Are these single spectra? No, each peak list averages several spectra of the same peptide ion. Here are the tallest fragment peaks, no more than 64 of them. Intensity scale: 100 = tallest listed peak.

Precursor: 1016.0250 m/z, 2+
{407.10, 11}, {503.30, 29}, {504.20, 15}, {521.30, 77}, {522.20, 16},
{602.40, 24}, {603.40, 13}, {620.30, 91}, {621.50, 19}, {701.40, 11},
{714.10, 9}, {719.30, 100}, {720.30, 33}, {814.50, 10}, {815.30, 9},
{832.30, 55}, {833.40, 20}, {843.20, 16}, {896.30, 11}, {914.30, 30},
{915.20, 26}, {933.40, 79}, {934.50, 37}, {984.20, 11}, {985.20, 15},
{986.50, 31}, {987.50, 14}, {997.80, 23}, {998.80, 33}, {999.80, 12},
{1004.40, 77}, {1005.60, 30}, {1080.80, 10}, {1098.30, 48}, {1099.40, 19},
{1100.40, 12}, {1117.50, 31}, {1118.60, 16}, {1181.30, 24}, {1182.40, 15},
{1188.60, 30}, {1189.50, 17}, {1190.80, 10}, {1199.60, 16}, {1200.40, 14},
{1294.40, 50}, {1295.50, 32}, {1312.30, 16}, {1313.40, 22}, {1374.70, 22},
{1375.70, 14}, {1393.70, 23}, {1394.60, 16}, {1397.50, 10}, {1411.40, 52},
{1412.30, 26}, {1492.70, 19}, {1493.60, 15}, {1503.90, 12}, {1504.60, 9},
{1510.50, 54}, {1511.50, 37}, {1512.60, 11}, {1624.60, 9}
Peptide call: IAEDVEGEALATLVVNTMR [0.99]
Formula: C86H147N23O31S
Theoretical neutral mass: 2030.0354 Da
Share of listed intensity explained: 59%
Backbone bonds with an ion: 11 of 18
Organism: Escherichia coli
Order not shown by the fragments: I1-E6, T17-R19
Annotated peaks: y3 407.10, y4 521.30, y4 13C 522.20, y5 620.30, b7 714.10, y6 719.30, y6 13C 720.30, y7 832.30, y7 13C 833.40, b8 843.20, b9-H2O 896.30, b9 914.30, y8 933.40, y8 13C 934.50, y9 1004.40, y9 13C 1005.60, b11 1098.30, b11 13C 1099.40, y10 1117.50, y10 13C 1118.60, y11 1188.60, y11 13C 1189.50, b12 1199.60, b12 13C 1200.40, y13 1374.70, y13 13C 1375.70, b14-H2O 1393.70, b14-H2O 13C 1394.60, b15-H2O 1492.70, b15-H2O 13C 1493.60, b16 1624.60

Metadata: organism=Escherichia coli. Ion dissociation was performed by CID. Expect fragment mass errors of up to 0.5 m/z.